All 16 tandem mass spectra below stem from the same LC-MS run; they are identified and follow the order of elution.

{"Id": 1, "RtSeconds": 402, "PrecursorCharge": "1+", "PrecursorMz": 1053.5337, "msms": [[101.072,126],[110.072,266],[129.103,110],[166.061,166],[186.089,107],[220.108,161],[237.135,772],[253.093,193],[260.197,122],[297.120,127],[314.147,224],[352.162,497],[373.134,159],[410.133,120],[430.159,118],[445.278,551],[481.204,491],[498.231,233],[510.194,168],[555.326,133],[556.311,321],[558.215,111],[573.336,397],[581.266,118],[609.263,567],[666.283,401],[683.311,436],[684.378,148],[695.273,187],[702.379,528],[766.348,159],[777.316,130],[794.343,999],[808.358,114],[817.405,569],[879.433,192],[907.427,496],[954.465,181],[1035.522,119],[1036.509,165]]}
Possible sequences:
1) VHDEQGQLK, very strong
Modifications: none
Chemical formula: C44H72N14O16
Share of listed intensity explained: 83%
Bond coverage: 8 of 8
Organism: Hermetia illucens
Stretches of unproven order: none
Interpreted peaks: 260.197 = y2, 445.278 = y4, 573.336 = y5, 702.379 = y6, 817.405 = y7, 954.465 = y8, 237.135 = b2, 352.162 = b3, 481.204 = b4, 609.263 = b5, 666.283 = b6, 794.343 = b7, 907.427 = b8, 129.103 = y1-H2O, 556.311 = y5-NH3, 777.316 = b7-NH3, 581.266 = a5, 766.348 = a7, 879.433 = a8, 1035.522 = prec-H2O, 1036.509 = prec-NH3, 186.089 = int QG, 253.093 = int HD, 314.147 = int QGQ, 373.134 = int DEQ, 430.159 = int DEQG, 510.194 = int HDEQ, 101.072 = Q immonium, 110.072 = H immonium

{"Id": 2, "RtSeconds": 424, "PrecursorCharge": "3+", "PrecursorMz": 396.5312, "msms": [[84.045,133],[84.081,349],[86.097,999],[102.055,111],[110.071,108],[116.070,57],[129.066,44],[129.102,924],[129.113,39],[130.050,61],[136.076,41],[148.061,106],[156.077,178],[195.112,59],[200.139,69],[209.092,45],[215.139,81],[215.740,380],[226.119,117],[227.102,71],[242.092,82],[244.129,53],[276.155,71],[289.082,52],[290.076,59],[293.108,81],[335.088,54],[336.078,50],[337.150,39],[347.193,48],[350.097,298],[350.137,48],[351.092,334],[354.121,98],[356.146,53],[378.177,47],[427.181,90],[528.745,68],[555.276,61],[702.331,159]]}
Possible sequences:
1) IEDKPEEAKE, strong
Modifications: none
Chemical formula: C50H82N12O21
Share of listed intensity explained: 41%
Bond coverage: 4 of 9
Organism: Hermetia illucens
Stretches of unproven order: I1-K4, P5-E7
Interpreted peaks: 148.061 = y1, 276.155 = y2, 347.193 = y3, 702.331 = y6, 130.050 = y1-H2O, 528.745 = y9-H2O^2+, 215.139 = a2, 356.146 = int PEE, 427.181 = int PEEA, 555.276 = int PEEAK, 84.045 = E-H2O immonium, 84.081 = K-NH3 immonium, 86.097 = L/I immonium, 102.055 = E immonium

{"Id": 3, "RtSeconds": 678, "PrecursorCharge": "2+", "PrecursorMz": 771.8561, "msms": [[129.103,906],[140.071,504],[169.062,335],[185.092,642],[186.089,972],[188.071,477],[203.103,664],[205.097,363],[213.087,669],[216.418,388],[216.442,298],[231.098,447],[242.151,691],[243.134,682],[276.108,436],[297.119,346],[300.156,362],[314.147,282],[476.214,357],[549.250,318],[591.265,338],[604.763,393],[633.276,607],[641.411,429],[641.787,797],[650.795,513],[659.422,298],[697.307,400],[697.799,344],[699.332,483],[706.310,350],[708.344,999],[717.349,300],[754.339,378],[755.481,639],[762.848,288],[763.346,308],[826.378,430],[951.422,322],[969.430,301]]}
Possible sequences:
1) ETSDGKVHDEQGQL, strong
Modifications: none
Chemical formula: C62H99N19O27
Share of listed intensity explained: 51%
Bond coverage: 4 of 13
Organism: Hermetia illucens
Stretches of unproven order: E1-T2, S3-V7, H8-D9, E10-Q13
Interpreted peaks: 826.378 = y7, 231.098 = b2, 717.349 = b7, 969.430 = b9, 706.310 = b13^2+, 242.151 = y2-H2O, 243.134 = y2-NH3, 300.156 = y3-NH3, 213.087 = b2-H2O, 699.332 = b7-H2O, 951.422 = b9-H2O, 476.214 = b9-H2O^2+, 604.763 = b11-H2O^2+, 633.276 = b12-H2O^2+, 697.307 = b13-H2O^2+, 697.799 = b13-NH3^2+, 203.103 = a2, 762.848 = prec-H2O^2+, 763.346 = prec-NH3^2+, 186.089 = int QG, 314.147 = int QGQ

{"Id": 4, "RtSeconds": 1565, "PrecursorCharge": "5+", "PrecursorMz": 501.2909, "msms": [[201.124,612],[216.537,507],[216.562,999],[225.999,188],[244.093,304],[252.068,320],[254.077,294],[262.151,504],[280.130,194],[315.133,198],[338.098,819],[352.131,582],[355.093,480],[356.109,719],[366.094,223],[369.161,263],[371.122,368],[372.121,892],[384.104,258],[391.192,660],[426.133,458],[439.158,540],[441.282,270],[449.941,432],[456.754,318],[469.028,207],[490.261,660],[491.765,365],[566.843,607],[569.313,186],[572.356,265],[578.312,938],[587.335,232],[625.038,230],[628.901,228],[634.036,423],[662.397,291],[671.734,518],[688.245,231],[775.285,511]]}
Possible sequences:
1) LERNRKDKDSKFRLILVESR, strong
Modifications: none
Chemical formula: C108H188N36O32
Share of listed intensity explained: 30%
Bond coverage: 7 of 19
Organism: Hermetia illucens
Stretches of unproven order: L1-D7, K8-D9, S10-K11, F12-I15, S19-R20
Interpreted peaks: 262.151 = y2, 391.192 = y3, 490.261 = y4, 566.843 = y9^2+, 449.941 = y11^3+, 456.754 = b7^2+, 578.312 = b9^2+, 634.036 = b15^3+, 671.734 = b16^3+, 569.313 = b9-H2O^2+

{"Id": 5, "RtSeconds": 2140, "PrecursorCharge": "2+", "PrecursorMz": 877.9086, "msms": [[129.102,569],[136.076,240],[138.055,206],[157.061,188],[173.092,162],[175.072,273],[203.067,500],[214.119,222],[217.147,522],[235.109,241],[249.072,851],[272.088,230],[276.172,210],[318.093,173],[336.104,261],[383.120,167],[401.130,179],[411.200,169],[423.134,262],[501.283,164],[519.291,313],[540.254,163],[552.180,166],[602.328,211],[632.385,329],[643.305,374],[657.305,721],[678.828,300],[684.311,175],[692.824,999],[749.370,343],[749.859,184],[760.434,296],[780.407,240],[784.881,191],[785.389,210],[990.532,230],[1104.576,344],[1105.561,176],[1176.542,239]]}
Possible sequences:
1) ATFKALQTENVESSDD, very strong
Modifications: none
Chemical formula: C73H115N19O31
Share of listed intensity explained: 31%
Bond coverage: 10 of 15
Organism: Hermetia illucens
Stretches of unproven order: A1-T2, F3-A5, T8-E9
Interpreted peaks: 249.072 = y2, 336.104 = y3, 423.134 = y4, 552.180 = y5, 173.092 = b2, 519.291 = b5, 632.385 = b6, 760.434 = b7, 990.532 = b9, 1104.576 = b10, 602.328 = b11^2+, 318.093 = y3-H2O, 501.283 = b5-H2O

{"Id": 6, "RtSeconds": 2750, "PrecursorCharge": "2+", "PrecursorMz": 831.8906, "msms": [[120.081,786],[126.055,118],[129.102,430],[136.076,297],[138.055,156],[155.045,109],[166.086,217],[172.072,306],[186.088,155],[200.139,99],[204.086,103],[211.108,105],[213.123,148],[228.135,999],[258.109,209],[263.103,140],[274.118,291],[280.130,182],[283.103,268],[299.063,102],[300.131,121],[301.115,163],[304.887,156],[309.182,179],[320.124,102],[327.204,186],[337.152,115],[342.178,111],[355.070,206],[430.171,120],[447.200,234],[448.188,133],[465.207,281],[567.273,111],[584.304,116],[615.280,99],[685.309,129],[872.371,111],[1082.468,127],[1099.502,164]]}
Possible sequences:
1) INVQESGNADAVQGNF, very strong
Modifications: none
Chemical formula: C69H107N21O27
Share of listed intensity explained: 63%
Bond coverage: 8 of 15
Organism: Hermetia illucens
Stretches of unproven order: I1-N2, Q4-E5, S6-A11
Interpreted peaks: 166.086 = y1, 280.130 = y2, 337.152 = y3, 465.207 = y4, 228.135 = b2, 327.204 = b3, 584.304 = b5, 1099.502 = b11, 263.103 = y2-NH3, 320.124 = y3-NH3, 447.200 = y4-H2O, 448.188 = y4-NH3, 211.108 = b2-NH3, 567.273 = b5-NH3, 1082.468 = b11-NH3, 200.139 = a2, 172.072 = int GN, 186.088 = int NA, 258.109 = int QE, 300.131 = int QGN, 301.115 = int NAD, 342.178 = int NVQ, 120.081 = F immonium

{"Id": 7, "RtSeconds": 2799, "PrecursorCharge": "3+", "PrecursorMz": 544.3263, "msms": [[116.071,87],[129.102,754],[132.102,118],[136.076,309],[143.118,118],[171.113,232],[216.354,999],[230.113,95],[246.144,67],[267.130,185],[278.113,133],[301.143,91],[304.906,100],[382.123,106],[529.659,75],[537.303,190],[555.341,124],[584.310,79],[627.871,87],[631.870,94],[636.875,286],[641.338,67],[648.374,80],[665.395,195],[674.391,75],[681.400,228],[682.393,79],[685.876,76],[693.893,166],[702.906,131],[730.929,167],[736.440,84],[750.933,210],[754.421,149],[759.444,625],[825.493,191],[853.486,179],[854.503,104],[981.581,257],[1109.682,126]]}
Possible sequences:
1) LGVVNRDVLKKYNL, very strong
Modifications: none
Chemical formula: C74H127N21O20
Share of listed intensity explained: 42%
Bond coverage: 10 of 13
Organism: Hermetia illucens
Stretches of unproven order: N5-D7, K11-Y12
Interpreted peaks: 132.102 = y1, 246.144 = y2, 537.303 = y4, 665.395 = y5, 631.870 = y10^2+, 681.400 = y11^2+, 730.929 = y12^2+, 759.444 = y13^2+, 171.113 = b2, 754.421 = b7, 853.486 = b8, 648.374 = y5-NH3, 750.933 = y13-NH3^2+, 143.118 = a2, 825.493 = a8, 136.076 = Y immonium

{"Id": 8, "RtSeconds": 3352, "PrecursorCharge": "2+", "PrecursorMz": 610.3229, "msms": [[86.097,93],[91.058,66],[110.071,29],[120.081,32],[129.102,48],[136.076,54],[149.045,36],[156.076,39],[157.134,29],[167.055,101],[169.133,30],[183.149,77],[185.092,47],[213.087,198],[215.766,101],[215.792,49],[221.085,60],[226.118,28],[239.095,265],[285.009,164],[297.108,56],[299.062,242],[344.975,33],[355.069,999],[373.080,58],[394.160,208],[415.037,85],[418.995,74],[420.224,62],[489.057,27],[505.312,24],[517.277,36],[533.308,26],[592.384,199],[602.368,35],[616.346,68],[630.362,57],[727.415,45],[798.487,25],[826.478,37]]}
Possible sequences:
1) VPPPPQPIPDY, strong
Modifications: none
Chemical formula: C59H86N12O16
Share of listed intensity explained: 14%
Bond coverage: 3 of 10
Stretches of unproven order: V1-Q6, P7-I8, D10-Y11
Interpreted peaks: 297.108 = y2, 394.160 = y3, 616.346 = b6, 826.478 = b8, 169.133 = a2, 798.487 = a8, 86.097 = L/I immonium, 136.076 = Y immonium

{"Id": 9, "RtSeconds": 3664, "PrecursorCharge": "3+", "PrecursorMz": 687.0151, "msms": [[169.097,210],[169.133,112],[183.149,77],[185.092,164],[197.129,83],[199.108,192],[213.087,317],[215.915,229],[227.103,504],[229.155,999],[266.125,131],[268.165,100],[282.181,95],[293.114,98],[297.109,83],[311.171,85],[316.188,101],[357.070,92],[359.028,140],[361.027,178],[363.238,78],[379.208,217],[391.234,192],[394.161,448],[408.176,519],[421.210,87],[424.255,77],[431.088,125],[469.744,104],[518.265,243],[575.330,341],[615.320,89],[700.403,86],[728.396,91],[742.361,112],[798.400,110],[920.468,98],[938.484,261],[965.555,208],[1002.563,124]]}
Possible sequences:
1) HPEGAHLPVPPPPEPIPDY, strong
Modifications: none
Chemical formula: C97H139N23O27
Share of listed intensity explained: 19%
Bond coverage: 6 of 18
Organism: Hermetia illucens
Stretches of unproven order: H1-L7, P8-V9, P13-I16, D18-Y19
Interpreted peaks: 297.109 = y2, 394.161 = y3, 742.361 = b7, 938.484 = b9, 469.744 = b9^2+, 518.265 = b10^2+, 615.320 = b12^2+, 920.468 = b9-H2O

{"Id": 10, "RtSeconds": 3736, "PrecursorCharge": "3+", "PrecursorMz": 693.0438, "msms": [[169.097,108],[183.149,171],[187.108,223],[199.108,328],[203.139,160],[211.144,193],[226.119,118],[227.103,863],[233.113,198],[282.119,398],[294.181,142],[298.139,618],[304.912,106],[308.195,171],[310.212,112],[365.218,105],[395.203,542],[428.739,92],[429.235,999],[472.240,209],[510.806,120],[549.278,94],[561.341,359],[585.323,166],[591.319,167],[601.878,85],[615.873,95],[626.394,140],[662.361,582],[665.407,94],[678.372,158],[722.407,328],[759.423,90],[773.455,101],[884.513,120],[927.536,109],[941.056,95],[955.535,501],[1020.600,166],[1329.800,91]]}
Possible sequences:
1) DVKEIKPPIPIVSQEGNVD, strong
Modifications: none
Chemical formula: C92H153N23O31
Share of listed intensity explained: 14%
Bond coverage: 6 of 18
Organism: Hermetia illucens
Stretches of unproven order: D1-E4, K6-I9, P10-I11, S13-N17, V18-D19
Interpreted peaks: 233.113 = y2, 472.240 = b4, 585.323 = b5, 1020.600 = b9, 510.806 = b9^2+, 615.873 = b11^2+, 1329.800 = b12, 665.407 = b12^2+, 187.108 = a2

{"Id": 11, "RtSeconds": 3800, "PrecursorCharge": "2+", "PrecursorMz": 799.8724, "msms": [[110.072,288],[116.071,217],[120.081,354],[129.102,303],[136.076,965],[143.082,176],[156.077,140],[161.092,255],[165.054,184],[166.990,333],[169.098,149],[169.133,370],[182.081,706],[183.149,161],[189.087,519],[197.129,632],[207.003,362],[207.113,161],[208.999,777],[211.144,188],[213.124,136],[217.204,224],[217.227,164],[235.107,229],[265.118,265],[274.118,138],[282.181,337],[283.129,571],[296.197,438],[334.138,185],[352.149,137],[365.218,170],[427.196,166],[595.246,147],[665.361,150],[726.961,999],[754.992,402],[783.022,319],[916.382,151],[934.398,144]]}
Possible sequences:
1) FSGYSAYSAPVVSTY, strong
Modifications: none
Chemical formula: C75H103N15O24
Share of listed intensity explained: 35%
Bond coverage: 4 of 14
Organism: Hermetia illucens
Stretches of unproven order: F1-S2, G3-A9, P10-S13
Interpreted peaks: 182.081 = y1, 283.129 = y2, 235.107 = b2, 934.398 = b9, 265.118 = y2-H2O, 352.149 = y3-H2O, 274.118 = b3-H2O, 595.246 = b6-H2O, 916.382 = b9-H2O, 207.113 = a2, 296.197 = int PVV, 120.081 = F immonium, 136.076 = Y immonium

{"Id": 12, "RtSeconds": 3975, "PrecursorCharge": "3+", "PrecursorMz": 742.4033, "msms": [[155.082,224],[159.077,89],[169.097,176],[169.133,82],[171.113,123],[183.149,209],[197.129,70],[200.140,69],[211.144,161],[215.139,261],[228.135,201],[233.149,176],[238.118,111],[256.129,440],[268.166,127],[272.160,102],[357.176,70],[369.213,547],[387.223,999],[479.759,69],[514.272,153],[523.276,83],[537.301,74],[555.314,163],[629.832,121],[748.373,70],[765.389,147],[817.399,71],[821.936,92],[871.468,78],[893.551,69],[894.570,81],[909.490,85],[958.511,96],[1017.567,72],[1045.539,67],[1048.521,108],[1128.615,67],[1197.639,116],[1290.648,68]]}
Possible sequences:
1) VAPLPGHLNSAASVNLEPAPGTL, strong
Modifications: none
Chemical formula: C99H161N27O31
Share of listed intensity explained: 73%
Bond coverage: 6 of 22
Organism: Hermetia illucens
Stretches of unproven order: V1-A2, L4-A12, S13-E17, P18-A19, P20-G21, T22-L23
Interpreted peaks: 233.149 = y2, 387.223 = y4, 555.314 = y6, 171.113 = b2, 268.166 = b3, 1128.615 = b12, 215.139 = y2-H2O, 272.160 = y3-H2O, 369.213 = y4-H2O, 537.301 = y6-H2O, 1197.639 = b13-H2O, 155.082 = int PG, 159.077 = int SA, 169.097 = int AP, 183.149 = int PL-CO, 200.140 = int LN-CO, 211.144 = int PL, 228.135 = int LN, 238.118 = int PGT-H2O, 256.129 = int PGT, 357.176 = int NLE

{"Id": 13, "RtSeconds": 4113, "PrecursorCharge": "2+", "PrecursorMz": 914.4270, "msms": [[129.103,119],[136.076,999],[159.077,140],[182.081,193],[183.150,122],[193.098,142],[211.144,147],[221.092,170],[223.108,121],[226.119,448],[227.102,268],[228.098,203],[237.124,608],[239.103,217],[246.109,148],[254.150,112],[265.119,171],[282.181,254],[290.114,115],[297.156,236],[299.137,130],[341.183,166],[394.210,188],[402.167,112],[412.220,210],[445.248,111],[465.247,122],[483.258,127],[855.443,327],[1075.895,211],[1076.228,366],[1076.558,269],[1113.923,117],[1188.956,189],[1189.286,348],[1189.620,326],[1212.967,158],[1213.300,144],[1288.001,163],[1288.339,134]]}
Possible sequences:
1) SASIAAPLAYSSYGSYGY, strong
Modifications: none
Chemical formula: C84H118N18O28
Share of listed intensity explained: 34%
Bond coverage: 5 of 17
Stretches of unproven order: S1-A2, I4-S15
Interpreted peaks: 182.081 = y1, 239.103 = y2, 402.167 = y3, 159.077 = b2, 246.109 = b3, 221.092 = y2-H2O, 228.098 = b3-H2O, 341.183 = b4-H2O, 412.220 = b5-H2O, 483.258 = b6-H2O, 282.181 = int APL, 445.248 = int PLAY, 136.076 = Y immonium

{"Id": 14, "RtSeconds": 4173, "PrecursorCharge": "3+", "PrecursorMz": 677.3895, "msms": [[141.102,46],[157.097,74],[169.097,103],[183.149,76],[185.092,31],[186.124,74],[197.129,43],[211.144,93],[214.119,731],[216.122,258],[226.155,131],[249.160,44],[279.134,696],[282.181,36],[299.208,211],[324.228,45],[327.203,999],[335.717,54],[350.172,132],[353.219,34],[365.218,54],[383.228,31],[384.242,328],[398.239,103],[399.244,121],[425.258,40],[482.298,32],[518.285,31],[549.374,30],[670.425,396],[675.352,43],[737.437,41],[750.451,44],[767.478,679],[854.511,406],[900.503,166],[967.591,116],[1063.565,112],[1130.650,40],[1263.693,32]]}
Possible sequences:
1) PKPILYGMYLSPPVRSVL, strong
Modifications: none
Chemical formula: C97H156N22O23S
Share of listed intensity explained: 58%
Bond coverage: 7 of 17
Organism: Hermetia illucens
Stretches of unproven order: P1-K2, P3-L5, Y6-M8, P13-L18
Interpreted peaks: 670.425 = y6, 335.717 = y6^2+, 767.478 = y7, 384.242 = y7^2+, 854.511 = y8, 967.591 = y9, 1130.650 = y10, 226.155 = b2, 549.374 = b5, 900.503 = b8, 1063.565 = b9, 1263.693 = b11, 327.203 = y6-NH3^2+, 750.451 = y7-NH3, 157.097 = int SP-CO, 183.149 = int PI-CO, 185.092 = int SP, 197.129 = int PV, 211.144 = int PI, 324.228 = int PIL, 675.352 = int PILYGM

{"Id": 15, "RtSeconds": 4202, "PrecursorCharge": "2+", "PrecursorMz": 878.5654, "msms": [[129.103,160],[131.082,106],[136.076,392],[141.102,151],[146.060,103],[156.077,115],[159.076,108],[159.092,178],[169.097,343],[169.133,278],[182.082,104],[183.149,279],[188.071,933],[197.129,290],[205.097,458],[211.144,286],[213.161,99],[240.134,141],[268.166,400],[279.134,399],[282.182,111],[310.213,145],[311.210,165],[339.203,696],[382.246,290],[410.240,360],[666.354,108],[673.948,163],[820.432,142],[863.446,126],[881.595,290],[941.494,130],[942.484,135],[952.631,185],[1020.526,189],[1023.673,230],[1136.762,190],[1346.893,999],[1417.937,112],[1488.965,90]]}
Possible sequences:
1) APVAAPILAAPAARLLLK, strong
Modifications: none
Chemical formula: C83H146N22O19
Share of listed intensity explained: 61%
Bond coverage: 8 of 17
Organism: Hermetia illucens
Stretches of unproven order: A1-P2, P6-I7, P11-K18
Interpreted peaks: 881.595 = y8, 952.631 = y9, 1023.673 = y10, 1136.762 = y11, 1346.893 = y13, 673.948 = y13^2+, 1417.937 = y14, 1488.965 = y15, 169.097 = b2, 268.166 = b3, 339.203 = b4, 410.240 = b5, 129.103 = y1-H2O, 141.102 = a2, 311.210 = a4, 382.246 = a5, 169.133 = int PV-CO, 183.149 = int PI-CO, 197.129 = int PV, 211.144 = int PI, 240.134 = int AAP, 282.182 = int API

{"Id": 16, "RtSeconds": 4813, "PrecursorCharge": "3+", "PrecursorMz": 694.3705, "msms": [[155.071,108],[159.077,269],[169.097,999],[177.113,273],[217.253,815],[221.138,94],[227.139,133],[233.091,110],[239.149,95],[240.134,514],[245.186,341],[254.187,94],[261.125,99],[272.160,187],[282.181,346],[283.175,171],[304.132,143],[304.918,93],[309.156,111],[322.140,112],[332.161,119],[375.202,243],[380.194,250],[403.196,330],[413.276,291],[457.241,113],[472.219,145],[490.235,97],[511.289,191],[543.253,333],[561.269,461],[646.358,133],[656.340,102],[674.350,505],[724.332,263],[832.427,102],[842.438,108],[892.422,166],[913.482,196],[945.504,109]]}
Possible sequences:
1) SALPAAYSALPAAYSAYPAIL, strong
Modifications: none
Chemical formula: C99H149N21O28
Share of listed intensity explained: 44%
Bond coverage: 8 of 20
Organism: Hermetia illucens
Stretches of unproven order: S1-A2, P4-A6, S8-A9, P11-Y17, P18-A19
Interpreted peaks: 245.186 = y2, 413.276 = y4, 159.077 = b2, 272.160 = b3, 511.289 = b6, 674.350 = b7, 832.427 = b9, 945.504 = b10, 656.340 = b7-H2O, 646.358 = a7, 240.134 = int PAA, 282.181 = int ALP, 322.140 = int AYS, 332.161 = int AYP, 403.196 = int PAAY, 561.269 = int PAAYSA

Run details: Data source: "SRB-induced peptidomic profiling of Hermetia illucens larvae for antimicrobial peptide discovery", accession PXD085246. Taxon: Hermetia illucens. The study looks for antimicrobial peptides that black soldier fly larvae make when challenged with the sulfate-reducing bacterium Desulfovibrio vulgaris. Fifth-instar larvae injected with D. vulgaris were compared with untreated control larvae by peptidomics, and upregulated peptides were screened as antimicrobial candidates. Whole larvae collected 24 h after injection were ground in liquid nitrogen and lysed in 8 M urea with protease inhibitor, sonicated and centrifuged; peptides were collected by ultrafiltration and analysed by EASY-nLC 1200 nanoLC-MS/MS on a Q Exactive HF-X. The sample: material: whole larvae; time: fifth-instar larvae, 24 h after challenge; treatment: untreated control; extract: 8 M urea lysate, ultrafiltration filtrate (peptides). The peptides were not produced by a protease digestion step. Run on Q Exactive HF-X, fragmented with HCD.